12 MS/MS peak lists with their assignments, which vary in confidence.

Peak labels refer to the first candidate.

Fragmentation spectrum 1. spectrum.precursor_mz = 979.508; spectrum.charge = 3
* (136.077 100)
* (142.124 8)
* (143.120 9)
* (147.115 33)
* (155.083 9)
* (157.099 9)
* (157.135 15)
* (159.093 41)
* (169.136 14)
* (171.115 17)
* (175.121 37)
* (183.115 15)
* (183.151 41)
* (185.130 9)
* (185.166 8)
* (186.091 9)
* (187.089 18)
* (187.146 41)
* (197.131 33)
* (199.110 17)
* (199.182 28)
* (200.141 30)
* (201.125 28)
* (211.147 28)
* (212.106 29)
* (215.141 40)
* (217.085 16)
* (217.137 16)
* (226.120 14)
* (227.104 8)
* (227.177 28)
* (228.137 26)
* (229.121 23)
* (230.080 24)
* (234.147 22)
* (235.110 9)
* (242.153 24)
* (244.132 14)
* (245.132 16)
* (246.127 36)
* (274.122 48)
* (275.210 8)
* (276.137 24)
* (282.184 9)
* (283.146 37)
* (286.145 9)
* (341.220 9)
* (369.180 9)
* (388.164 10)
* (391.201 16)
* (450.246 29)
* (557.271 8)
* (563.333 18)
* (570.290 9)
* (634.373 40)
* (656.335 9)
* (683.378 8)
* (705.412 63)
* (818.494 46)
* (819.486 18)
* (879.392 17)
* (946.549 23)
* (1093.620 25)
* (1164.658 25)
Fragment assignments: nothing assigned
Likeliest peptide: no peptide assigned
Observed mass: 2935.502 Da

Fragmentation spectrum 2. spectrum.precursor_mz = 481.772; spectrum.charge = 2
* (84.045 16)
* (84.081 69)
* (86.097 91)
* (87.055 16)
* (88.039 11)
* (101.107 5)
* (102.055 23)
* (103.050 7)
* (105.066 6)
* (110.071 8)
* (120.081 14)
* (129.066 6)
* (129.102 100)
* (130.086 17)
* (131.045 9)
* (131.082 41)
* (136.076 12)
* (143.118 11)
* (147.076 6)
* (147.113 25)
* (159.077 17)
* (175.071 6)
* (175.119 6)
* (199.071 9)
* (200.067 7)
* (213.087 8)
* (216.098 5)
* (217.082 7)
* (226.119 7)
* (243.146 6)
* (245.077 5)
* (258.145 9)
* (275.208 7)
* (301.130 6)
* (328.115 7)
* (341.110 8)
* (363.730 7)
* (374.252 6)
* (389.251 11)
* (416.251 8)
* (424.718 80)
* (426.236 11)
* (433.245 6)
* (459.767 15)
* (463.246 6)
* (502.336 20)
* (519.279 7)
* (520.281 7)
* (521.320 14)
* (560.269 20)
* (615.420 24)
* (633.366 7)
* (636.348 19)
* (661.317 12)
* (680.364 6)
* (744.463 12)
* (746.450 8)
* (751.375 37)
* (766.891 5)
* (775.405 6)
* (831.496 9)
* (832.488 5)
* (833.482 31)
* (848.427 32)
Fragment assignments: 147.113: y1+ +K, 275.208: y2+ +K, 389.251: y3+ +N, 502.336: y4+ +L, 615.420: y5+ +I, 744.463: y6+ +E, 831.496: y7+ +S, 416.251: y7++, 217.082: b2+ +[+42.0106]-SS, 129.102: y1-H2O+, 130.086: y1-NH3+, 363.730: y6-H2O++, 199.071: b2-H2O+, 328.115: b3-H2O+, 102.055: a1+, 84.045: immonium E-H2O, 84.081: immonium K-NH3, 86.097: immonium L/I, 87.055: immonium N, 101.107: immonium K, 832.488: y7+ 13C, 833.482: y7+ 13C2
Likeliest peptide: [+42.0106]-SSEILNKK picked at isotope +2 (prob. 90%)
Observed mass: 961.529 Da (M+2 peak)
Order taken from the database: none

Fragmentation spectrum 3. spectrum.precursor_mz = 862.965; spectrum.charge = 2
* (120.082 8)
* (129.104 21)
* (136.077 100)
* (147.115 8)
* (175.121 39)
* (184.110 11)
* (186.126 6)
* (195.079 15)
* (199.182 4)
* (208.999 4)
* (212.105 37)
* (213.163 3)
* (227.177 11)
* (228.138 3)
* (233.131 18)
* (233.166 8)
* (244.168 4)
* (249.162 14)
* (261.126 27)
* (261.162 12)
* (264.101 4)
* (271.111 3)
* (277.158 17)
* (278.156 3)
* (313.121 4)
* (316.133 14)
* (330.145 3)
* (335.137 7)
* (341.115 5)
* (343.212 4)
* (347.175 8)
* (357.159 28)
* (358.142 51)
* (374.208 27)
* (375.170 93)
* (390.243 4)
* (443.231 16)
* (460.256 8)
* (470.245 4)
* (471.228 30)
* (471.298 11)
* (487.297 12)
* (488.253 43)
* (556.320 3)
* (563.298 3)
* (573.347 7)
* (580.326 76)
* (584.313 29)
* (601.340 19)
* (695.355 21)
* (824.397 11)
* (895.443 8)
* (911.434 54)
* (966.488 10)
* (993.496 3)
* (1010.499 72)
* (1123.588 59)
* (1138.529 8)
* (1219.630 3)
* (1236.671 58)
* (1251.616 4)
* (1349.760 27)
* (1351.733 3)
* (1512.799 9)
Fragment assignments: 175.121: y1+ +R, 580.326: y5+, 695.355: y6+ +N[+0.9840], 824.397: y7+ +E, 911.434: y8+ +S, 1010.499: y9+ +V, 1123.588: y10+ +I, 1236.671: y11+ +L, 1349.760: y12+ +L, 212.105: b2+ +NP, 375.170: b3+ +Y, 488.253: b4+ +L, 601.340: b5+ +L, 343.212: y3-NH3+, 563.298: y5-NH3+, 195.079: b2-NH3+, 357.159: b3-H2O+, 358.142: b3-NH3+, 470.245: b4-H2O+, 471.228: b4-NH3+, 584.313: b5-NH3+, 184.110: a2+, 347.175: a3+, 460.256: a4+, 573.347: a5+, 186.126: GK internal, 199.182: LL-CO internal, 213.163: IV internal, 227.177: LL internal, 233.131: PY-CO internal, 249.162: YL-CO internal, 261.126: PY internal, 277.158: YL internal, 374.208: PYL internal, 390.243: YLL internal, 487.297: PYLL internal, 136.077: immonium Y, 278.156: YL internal 13C
Likeliest peptide: NPYLLIVSEN[+0.9840]GYGKR picked at isotope +1 (prob. 99%)
Observed mass: 1723.915 Da (M+1 peak)
Order taken from the database: N1-P2, G11-K14

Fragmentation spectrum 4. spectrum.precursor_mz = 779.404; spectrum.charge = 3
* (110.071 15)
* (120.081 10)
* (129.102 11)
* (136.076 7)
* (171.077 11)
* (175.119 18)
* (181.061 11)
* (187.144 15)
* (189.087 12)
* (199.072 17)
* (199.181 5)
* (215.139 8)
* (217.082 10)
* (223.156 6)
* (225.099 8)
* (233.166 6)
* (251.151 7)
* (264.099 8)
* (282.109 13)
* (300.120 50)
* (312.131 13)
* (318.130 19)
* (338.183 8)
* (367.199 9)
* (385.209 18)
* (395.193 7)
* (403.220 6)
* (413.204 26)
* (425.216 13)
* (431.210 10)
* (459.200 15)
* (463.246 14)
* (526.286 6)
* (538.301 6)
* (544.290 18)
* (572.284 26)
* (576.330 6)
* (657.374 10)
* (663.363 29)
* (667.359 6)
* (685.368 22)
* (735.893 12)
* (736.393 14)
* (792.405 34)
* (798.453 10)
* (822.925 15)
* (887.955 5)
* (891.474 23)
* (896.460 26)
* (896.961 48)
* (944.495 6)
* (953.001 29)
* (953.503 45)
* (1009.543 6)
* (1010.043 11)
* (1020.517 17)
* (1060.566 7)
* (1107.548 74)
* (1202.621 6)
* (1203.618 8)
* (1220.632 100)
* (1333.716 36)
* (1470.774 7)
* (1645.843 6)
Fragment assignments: 175.119: y1+ +R, 463.246: y3+ +C[+57.0215]K, 576.330: y4+ +I, 663.363: y5+ +S, 792.405: y6+ +E, 891.474: y7+ +V, 1020.517: y8+ +E, 1107.548: y9+ +S, 1220.632: y10+ +L, 1333.716: y11+ +I, 667.359: y11++, 1470.774: y12+ +H, 735.893: y12++, 822.925: y14++ +SS, 896.460: y15++ +F, 953.001: y16++ +L, 1009.543: y17++ +I, 217.082: b2+ +ES, 318.130: b3+ +T, 1202.621: y10-H2O+, 1203.618: y10-NH3+, 944.495: y16-NH3++, 199.072: b2-H2O+, 300.120: b3-H2O+, 413.204: b4-H2O+, 526.286: b5-H2O+, 189.087: a2+, 187.144: TI-CO internal, 215.139: TI internal, 223.156: HI-CO internal, 225.099: SH internal, 251.151: HI internal, 312.131: SSH internal, 338.183: SHI internal, 425.216: SSHI internal, 459.200: FSSH internal, 110.071: immonium H, 120.081: immonium F, 736.393: y12++ 13C, 896.961: y15++ 13C, 953.503: y16++ 13C, 1010.043: y17++ 13C
Likeliest peptide: ESTILFSSHILSEVESIC[+57.0215]KR picked at isotope +1 (prob. 99%)
Observed mass: 2335.190 Da (M+1 peak)
Order taken from the database: E1-S2, C18-K19

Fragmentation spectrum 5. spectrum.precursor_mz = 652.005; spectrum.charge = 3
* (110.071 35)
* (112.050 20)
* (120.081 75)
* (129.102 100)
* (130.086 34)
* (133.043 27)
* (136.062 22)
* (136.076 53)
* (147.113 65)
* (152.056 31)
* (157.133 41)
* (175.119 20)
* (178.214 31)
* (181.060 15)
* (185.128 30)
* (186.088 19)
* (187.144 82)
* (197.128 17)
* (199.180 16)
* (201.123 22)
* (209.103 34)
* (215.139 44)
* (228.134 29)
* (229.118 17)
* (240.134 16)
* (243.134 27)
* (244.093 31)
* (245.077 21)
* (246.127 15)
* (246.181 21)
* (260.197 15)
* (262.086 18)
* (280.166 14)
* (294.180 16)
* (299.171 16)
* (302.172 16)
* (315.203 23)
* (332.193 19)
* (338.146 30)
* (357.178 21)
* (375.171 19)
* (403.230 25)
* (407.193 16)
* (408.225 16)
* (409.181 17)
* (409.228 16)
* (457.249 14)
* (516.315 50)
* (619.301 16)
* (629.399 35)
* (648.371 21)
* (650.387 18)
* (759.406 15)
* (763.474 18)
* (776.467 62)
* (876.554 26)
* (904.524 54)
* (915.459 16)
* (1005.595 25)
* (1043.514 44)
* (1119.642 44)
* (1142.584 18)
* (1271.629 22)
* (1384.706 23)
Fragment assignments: nothing assigned
Likeliest peptide: not identified
Observed mass: 1952.993 Da

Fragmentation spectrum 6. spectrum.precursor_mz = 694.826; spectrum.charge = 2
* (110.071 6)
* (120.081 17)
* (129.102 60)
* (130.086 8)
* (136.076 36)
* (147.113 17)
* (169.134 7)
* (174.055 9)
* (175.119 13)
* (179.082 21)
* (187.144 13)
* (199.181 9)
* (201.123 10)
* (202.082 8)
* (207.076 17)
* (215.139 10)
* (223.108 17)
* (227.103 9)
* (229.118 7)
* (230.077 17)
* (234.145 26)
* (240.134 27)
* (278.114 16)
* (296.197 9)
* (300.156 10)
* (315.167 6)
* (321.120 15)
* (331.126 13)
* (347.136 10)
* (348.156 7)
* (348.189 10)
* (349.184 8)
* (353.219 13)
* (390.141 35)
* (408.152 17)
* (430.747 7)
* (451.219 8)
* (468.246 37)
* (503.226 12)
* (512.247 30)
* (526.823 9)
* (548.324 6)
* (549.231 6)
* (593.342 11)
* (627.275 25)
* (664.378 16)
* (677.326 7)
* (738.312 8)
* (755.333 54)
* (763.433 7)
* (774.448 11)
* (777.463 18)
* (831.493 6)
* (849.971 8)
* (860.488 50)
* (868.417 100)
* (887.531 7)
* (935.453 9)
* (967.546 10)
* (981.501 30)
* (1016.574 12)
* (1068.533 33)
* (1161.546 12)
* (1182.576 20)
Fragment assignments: 175.119: y1+ +R, 349.184: y3+ +SS, 512.247: y4+ +Y, 627.275: y5+ +D, 755.333: y6+ +Q, 868.417: y7+ +L, 981.501: y8+ +L, 1068.533: y9+ +S, 738.312: y6-NH3+, 136.076: immonium Y
Likeliest peptide: [+42.0106]-YN[+0.9840]SLLQDYSSR (prob. 90%)
Observed mass: 1387.637 Da
Order taken from the database: Y1-N2

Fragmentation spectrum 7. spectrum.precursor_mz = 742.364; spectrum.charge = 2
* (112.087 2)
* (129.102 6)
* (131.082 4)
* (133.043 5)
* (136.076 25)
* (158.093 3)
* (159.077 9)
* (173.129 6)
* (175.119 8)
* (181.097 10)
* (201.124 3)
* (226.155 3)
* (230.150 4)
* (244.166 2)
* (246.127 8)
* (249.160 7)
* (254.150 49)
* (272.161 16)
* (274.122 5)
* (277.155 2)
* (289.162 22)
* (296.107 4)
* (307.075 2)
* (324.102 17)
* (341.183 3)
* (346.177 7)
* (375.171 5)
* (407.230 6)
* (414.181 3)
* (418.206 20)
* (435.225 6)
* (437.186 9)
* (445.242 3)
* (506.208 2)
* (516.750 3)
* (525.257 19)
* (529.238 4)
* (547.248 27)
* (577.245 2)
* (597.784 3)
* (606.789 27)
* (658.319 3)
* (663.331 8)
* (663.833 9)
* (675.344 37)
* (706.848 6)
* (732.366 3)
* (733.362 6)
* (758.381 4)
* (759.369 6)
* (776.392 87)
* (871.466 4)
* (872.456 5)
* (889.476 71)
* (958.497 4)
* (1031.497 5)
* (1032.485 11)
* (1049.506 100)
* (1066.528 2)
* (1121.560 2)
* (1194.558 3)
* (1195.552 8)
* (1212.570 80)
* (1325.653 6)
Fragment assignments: 175.119: y1+ +R, 289.162: y3+ +GG, 418.206: y4+ +E, 547.248: y5+ +E, 675.344: y6+ +K, 776.392: y7+ +T, 889.476: y8+ +L, 445.242: y8++, 1049.506: y9+ +C[+57.0215], 525.257: y9++, 1212.570: y10+ +Y, 606.789: y10++, 1325.653: y11+ +I, 663.331: y11++, 706.848: y12++ +S, 159.077: b2+ +AS, 272.161: b3+ +I, 435.225: b4+ +Y, 1066.528: b9+, 158.093: y1-NH3+, 529.238: y5-H2O+, 658.319: y6-NH3+, 758.381: y7-H2O+, 759.369: y7-NH3+, 871.466: y8-H2O+, 872.456: y8-NH3+, 1031.497: y9-H2O+, 1032.485: y9-NH3+, 1194.558: y10-H2O+, 597.784: y10-H2O++, 254.150: b3-H2O+, 577.245: b5-H2O+, 131.082: a2+, 244.166: a3+, 407.230: a4+, 733.362: p-H2O++, 173.129: SI-CO internal, 201.124: SI internal, 230.150: TK internal, 246.127: C[+57.0215]L-CO internal, 249.160: IY-CO internal, 274.122: C[+57.0215]L internal, 277.155: IY internal, 296.107: YC[+57.0215]-CO internal, 324.102: YC[+57.0215] internal, 375.171: C[+57.0215]LT internal, 437.186: IYC[+57.0215] internal, 112.087: immonium R-NH3, 133.043: immonium C(cam), 136.076: immonium Y, 663.833: y11++ 13C
Likeliest peptide: ASIYC[+57.0215]LTKEEGGR (prob. 99%)
Observed mass: 1482.713 Da
Order taken from the database: none

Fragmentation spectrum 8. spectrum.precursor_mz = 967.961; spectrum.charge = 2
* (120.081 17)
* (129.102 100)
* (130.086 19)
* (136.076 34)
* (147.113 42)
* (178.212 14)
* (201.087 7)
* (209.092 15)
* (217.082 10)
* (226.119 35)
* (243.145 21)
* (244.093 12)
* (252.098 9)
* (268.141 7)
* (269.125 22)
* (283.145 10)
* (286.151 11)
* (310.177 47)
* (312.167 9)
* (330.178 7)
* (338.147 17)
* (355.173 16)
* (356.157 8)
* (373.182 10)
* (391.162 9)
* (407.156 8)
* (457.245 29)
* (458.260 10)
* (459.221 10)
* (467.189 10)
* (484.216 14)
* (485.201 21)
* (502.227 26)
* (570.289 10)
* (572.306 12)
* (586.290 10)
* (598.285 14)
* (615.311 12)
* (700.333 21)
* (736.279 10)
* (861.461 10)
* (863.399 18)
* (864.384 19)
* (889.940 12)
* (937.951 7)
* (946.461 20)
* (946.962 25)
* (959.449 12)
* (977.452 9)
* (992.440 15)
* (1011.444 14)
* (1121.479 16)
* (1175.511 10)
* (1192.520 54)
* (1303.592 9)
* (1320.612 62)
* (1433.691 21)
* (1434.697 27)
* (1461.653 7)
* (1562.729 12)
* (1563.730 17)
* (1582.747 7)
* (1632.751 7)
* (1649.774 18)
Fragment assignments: 147.113: y1+ +K, 310.177: y2+ +Y, 457.245: y3+ +F, 586.290: y4+ +E, 700.333: y5+ +N, 863.399: y6+ +Y, 992.440: y7+ +E, 1121.479: y8+ +E, 1192.520: y9+ +A, 1320.612: y10+ +K, 1433.691: y11+ +I, 1562.729: y12+ +E, 1649.774: y13+ +S, 129.102: y1-H2O+, 130.086: y1-NH3+, 1303.592: y10-NH3+, 1632.751: y13-NH3+, 1461.653: b12-NH3+, 959.449: p-NH3++, 201.087: AE internal, 217.082: SE internal, 244.093: NE internal, 391.162: NEF internal, 407.156: EYN internal, 458.260: KSEI internal, 120.081: immonium F, 136.076: immonium Y, 1434.697: y11+ 13C, 1563.730: y12+ 13C
Likeliest peptide: [+42.0106]-N[+0.9840]KSEIKAEEYNEFYK (prob. 90%)
Observed mass: 1933.907 Da
Order taken from the database: N1-K2

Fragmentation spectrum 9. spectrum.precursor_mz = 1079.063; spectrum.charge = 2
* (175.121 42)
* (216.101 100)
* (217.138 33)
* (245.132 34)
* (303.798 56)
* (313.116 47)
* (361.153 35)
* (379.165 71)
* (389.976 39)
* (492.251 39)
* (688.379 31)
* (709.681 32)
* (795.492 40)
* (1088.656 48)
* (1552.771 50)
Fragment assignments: nothing assigned
Likeliest peptide: no reliable match
Observed mass: 2156.111 Da

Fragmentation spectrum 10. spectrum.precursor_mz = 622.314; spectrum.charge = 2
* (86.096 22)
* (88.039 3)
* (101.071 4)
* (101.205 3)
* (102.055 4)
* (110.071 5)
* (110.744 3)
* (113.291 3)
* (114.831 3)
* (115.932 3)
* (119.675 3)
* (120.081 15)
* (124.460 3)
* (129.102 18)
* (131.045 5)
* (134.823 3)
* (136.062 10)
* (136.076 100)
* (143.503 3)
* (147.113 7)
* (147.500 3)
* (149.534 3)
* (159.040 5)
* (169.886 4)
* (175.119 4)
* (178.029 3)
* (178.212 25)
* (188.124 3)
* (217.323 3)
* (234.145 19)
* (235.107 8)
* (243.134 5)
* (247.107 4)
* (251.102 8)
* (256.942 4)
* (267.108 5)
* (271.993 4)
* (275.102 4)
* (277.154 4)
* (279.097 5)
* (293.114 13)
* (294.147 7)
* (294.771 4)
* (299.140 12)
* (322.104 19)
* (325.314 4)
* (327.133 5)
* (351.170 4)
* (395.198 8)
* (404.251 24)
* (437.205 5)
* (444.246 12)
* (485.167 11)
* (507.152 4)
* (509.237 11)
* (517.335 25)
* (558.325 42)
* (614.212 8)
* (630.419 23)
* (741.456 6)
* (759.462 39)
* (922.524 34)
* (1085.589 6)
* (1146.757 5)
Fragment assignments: 147.113: y1+ +K, 234.145: y2+ +S, 404.251: y4+ +GL, 517.335: y5+ +L, 630.419: y6+ +I, 759.462: y7+ +E, 922.524: y8+ +Y, 1085.589: y9+ +Y, 129.102: y1-H2O+, 741.456: y7-H2O+, 293.114: a2+, 243.134: EI internal, 299.140: YY-CO internal, 327.133: YY internal, 86.096: immonium L/I, 88.039: immonium D, 102.055: immonium E, 136.076: immonium Y
Likeliest peptide: [+42.0106]-DYYEILGLSK picked at isotope +1 (prob. 90%)
Observed mass: 1242.613 Da (M+1 peak)
Order taken from the database: G7-L8

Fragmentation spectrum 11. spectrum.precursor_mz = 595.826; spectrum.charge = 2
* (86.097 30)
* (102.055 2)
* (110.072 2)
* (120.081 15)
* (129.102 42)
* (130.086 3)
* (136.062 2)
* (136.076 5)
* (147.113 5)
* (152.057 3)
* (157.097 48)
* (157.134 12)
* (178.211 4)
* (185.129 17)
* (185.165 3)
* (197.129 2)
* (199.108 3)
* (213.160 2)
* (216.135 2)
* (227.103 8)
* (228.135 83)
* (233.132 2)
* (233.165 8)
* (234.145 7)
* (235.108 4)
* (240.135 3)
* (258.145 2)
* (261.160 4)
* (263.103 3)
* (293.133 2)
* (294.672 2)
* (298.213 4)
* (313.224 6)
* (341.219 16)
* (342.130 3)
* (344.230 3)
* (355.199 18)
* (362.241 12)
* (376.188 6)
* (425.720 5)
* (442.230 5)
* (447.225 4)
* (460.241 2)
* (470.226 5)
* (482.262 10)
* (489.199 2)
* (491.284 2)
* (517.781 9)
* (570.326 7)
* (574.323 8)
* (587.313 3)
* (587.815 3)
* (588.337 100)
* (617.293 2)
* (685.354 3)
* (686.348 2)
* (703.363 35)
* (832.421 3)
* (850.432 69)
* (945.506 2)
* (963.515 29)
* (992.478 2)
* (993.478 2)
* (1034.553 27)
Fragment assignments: 147.113: y1+ +K, 234.145: y2+ +S, 362.241: y3+ +K, 491.284: y4+ +E, 588.337: y5+ +P, 294.672: y5++, 703.363: y6+ +D, 850.432: y7+ +F, 425.720: y7++, 963.515: y8+ +L, 482.262: y8++, 1034.553: y9+ +A, 517.781: y9++, 129.102: y1-H2O+, 130.086: y1-NH3+, 216.135: y2-H2O+, 344.230: y3-H2O+, 570.326: y5-H2O+, 685.354: y6-H2O+, 832.421: y7-H2O+, 945.506: y8-H2O+, 157.134: AL-CO internal, 185.129: AL internal, 199.108: PE-CO internal, 227.103: PE internal, 233.165: LF-CO internal, 235.108: FD-CO internal, 240.135: EK-H2O internal, 258.145: EK internal, 261.160: LF internal, 263.103: FD internal, 342.130: DPE internal, 355.199: PEK internal, 376.188: LFD internal, 442.230: PEKS internal, 447.225: ALFD internal, 470.226: DPEK internal, 489.199: FDPE internal, 86.097: immonium L/I, 102.055: immonium E, 120.081: immonium F, 686.348: y6-H2O+ 13C
Likeliest peptide: [+42.0106]-LALFDPEKSK picked at isotope +1 (prob. 90%)
Observed mass: 1189.637 Da (M+1 peak)
Order taken from the database: none

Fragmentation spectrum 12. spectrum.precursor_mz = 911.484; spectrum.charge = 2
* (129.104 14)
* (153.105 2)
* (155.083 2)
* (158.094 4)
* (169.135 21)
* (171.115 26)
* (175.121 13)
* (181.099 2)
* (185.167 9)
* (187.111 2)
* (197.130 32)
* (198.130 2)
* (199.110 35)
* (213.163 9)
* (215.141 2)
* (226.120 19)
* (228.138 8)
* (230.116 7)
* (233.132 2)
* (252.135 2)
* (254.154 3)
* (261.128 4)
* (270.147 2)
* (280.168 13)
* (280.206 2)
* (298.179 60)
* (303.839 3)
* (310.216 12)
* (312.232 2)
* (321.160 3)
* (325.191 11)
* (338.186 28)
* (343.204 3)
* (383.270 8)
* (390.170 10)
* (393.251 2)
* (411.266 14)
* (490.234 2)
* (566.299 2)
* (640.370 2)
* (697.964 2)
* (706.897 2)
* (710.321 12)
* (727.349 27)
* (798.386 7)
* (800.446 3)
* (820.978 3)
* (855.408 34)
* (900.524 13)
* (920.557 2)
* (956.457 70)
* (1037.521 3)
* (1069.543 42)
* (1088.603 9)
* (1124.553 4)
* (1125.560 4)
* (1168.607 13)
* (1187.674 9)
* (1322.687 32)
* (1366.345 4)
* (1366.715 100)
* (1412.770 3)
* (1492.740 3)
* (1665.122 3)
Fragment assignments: nothing assigned
Likeliest peptide: not identified
Observed mass: 1820.953 Da

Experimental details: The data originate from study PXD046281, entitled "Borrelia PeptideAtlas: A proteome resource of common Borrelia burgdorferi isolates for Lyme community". Source organism: Borreliella burgdorferi.